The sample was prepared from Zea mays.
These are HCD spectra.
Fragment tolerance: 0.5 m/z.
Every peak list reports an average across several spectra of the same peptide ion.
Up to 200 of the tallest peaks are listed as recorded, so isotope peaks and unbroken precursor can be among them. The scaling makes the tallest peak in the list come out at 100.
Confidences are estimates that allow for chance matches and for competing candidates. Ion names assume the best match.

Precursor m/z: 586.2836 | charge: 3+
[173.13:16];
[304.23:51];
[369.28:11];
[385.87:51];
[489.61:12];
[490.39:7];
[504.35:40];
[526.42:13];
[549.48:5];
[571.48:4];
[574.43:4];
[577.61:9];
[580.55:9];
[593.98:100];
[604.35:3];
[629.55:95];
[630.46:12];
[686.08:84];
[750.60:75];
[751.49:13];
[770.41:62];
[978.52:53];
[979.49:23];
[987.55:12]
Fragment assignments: y2 304.23; b4-H2O 369.28; y6 2+ 385.87; y8 2+ 489.61; y4 504.35; b6 571.48; precursor-H2O 3+ 580.55; y10 2+ 593.98; y11 2+ 629.55; y12 2+ 686.08; y13 2+ 750.60; y6 770.41; y8 978.52; y8 M+1 979.49; b10 987.55
Putative peptide: GSLELAHAAHHEAEER
Confidence: high, 99%
Runners-up: n/a
PTMs: none
Theoretical neutral mass: 1755.8289 Da
Stretches of unproven order: G1-L3, H7-A8, A9-H10, H11-E12, A13-E14, E15-R16